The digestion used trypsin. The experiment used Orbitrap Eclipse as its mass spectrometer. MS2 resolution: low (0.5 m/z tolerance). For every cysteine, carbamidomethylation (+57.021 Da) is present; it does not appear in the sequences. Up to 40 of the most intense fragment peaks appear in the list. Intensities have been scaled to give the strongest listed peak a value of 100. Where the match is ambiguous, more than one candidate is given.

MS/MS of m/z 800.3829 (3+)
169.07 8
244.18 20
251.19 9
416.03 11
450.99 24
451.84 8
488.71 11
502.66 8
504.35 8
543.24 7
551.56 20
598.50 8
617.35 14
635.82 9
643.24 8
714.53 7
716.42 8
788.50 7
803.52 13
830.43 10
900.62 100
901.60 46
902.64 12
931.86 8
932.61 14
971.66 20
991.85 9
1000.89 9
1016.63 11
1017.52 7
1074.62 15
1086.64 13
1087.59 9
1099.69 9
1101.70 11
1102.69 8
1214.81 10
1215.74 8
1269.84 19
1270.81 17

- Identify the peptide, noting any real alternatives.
  AVDQGTAADEQVDQAPSVLAEER
Conf.: near certain, 99%

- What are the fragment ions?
  450.99 [y8++]; 504.35 [y4]; 617.35 [y5]; 643.24 [b7]; 714.53 [b8]; 716.42 [y6]; 803.52 [y7]; 900.62 [y8]; 901.60 [y8 isotope]; 971.66 [y9]; 1086.64 [b11]; 1087.59 [b11 isotope]; 1099.69 [y10]; 1214.81 [y11]; 1215.74 [y11 isotope]